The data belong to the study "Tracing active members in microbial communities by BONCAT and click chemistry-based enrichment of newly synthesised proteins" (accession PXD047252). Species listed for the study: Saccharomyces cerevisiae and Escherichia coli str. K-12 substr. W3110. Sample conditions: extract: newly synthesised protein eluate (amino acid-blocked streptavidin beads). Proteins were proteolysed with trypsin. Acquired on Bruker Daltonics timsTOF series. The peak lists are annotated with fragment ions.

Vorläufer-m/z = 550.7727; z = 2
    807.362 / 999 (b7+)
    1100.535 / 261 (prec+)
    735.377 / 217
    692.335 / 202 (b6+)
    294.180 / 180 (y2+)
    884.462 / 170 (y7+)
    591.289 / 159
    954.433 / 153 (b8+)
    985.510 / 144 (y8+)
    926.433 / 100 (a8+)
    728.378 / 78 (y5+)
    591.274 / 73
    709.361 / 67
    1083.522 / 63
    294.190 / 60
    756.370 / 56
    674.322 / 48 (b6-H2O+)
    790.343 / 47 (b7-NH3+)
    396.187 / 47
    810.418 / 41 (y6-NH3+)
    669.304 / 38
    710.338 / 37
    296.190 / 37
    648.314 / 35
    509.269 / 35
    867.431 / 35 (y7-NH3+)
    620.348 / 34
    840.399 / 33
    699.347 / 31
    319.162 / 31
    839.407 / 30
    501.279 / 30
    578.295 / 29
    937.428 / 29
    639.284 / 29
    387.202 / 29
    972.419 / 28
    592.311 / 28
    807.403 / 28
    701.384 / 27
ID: DTGVRYDFK
Confidence in the match: very strong, 99%
Modified residues: none
Formula: C49H73N13O16
Theoretical neutral mass: 1099.5298 Da
Precursor error: +0.9 ppm
Explained intensity: 65%
Bonds covered: 6 of 8
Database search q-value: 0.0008
From protein: Tryptophanase (tnaA, Q8XB34)
Protein positions: 160-168
Taxon: Escherichia coli
Precursor neutral mass: 1099.531 Da
Peptide ends: one end was not made by the enzyme
Order taken from the database: G3-V4, R5-Y6